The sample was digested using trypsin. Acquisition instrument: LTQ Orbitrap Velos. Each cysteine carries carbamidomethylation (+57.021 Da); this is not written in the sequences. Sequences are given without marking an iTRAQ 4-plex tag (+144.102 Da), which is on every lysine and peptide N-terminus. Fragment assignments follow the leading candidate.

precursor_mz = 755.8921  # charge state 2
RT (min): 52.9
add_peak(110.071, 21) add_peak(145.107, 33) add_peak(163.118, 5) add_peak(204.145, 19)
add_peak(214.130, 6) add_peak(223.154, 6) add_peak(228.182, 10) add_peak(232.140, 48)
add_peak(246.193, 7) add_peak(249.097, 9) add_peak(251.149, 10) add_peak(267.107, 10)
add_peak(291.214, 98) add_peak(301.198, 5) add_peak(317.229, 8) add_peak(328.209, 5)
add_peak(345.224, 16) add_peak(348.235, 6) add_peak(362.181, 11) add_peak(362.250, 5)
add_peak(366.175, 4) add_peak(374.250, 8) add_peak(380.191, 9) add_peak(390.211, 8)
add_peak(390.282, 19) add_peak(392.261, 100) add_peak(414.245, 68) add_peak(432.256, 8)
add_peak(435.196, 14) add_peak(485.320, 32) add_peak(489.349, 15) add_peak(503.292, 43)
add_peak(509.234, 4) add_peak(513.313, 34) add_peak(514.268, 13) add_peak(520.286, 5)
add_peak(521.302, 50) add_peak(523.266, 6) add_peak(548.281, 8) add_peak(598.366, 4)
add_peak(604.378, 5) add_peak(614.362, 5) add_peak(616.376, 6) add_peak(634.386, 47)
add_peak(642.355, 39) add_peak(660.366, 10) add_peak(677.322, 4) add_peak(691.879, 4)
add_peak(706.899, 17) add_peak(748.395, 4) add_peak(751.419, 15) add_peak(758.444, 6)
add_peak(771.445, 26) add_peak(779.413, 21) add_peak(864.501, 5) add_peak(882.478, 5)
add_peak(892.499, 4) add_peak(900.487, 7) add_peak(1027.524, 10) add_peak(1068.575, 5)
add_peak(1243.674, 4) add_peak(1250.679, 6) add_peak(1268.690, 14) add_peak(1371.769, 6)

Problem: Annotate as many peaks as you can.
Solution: 291.214 -> y1 | 392.261 -> y2 | 521.302 -> y3 | 634.386 -> y4 | 771.445 -> y5 | 900.487 -> y6 | 232.140 -> b1 | 345.224 -> b2 | 374.250 -> y2-H2O | 503.292 -> y3-H2O | 616.376 -> y4-H2O | 882.478 -> y6-H2O | 1068.575 -> y8-H3PO4 | 414.245 -> b3-H3PO4 | 513.313 -> b4-H3PO4 | 642.355 -> b5-H3PO4 | 779.413 -> b6-H3PO4 | 390.211 -> b6-H3PO4²⁺ | 892.499 -> b7-H3PO4 | 204.145 -> a1 | 317.229 -> a2 | 706.899 -> p-H3PO4²⁺ | 223.154 -> HL-CO internal | 249.097 -> EH-H2O internal | 251.149 -> HL internal | 267.107 -> EH internal | 362.181 -> EHL-H2O internal | 366.175 -> VEH internal | 380.191 -> EHL internal | 509.234 -> EHLE internal | 110.071 -> imm(H) | 145.107 -> intact tag

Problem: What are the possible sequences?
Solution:
1. SLS(+79.97)VEHLETK	99%

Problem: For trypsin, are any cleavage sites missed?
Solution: Missed sites: 0.

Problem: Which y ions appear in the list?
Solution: y1, y2, y3, y4, y5 and y6.